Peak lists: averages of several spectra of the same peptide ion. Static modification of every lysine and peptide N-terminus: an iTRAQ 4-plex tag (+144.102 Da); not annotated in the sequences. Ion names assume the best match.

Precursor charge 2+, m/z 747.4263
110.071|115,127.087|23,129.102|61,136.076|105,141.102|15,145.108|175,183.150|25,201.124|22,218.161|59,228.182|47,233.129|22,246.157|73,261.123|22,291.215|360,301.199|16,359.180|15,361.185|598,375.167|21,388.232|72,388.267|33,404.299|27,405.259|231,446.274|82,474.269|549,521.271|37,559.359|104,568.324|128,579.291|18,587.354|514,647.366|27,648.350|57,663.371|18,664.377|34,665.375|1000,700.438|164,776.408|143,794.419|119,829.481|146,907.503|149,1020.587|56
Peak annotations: {"291.215": "y1", "405.259": "y2", "568.324": "y3", "665.375": "y4", "794.419": "y5", "907.503": "y6", "1020.587": "y7", "246.157": "b1", "361.185": "b2", "474.269": "b3", "587.354": "b4", "700.438": "b5", "829.481": "b6", "388.232": "y2-NH3", "647.366": "y4-H2O", "648.350": "y4-NH3", "776.408": "y5-H2O", "218.161": "a1", "446.274": "a3", "559.359": "a4", "233.129": "int(PY-CO)", "261.123": "int(PY)", "375.167": "int(PYN)", "136.076": "immonium Y", "145.108": "whole tag"}
Ranking:
1. TDLLLEPYNK (99%)
Modifications: only the fixed ones; Calculated monoisotopic mass: 1492.8381 Da; Share of listed intensity explained: 91%; Bonds covered: 9 of 9

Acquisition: In terms of species, the sample is from Plasmodium falciparum. Frag. method: HCD.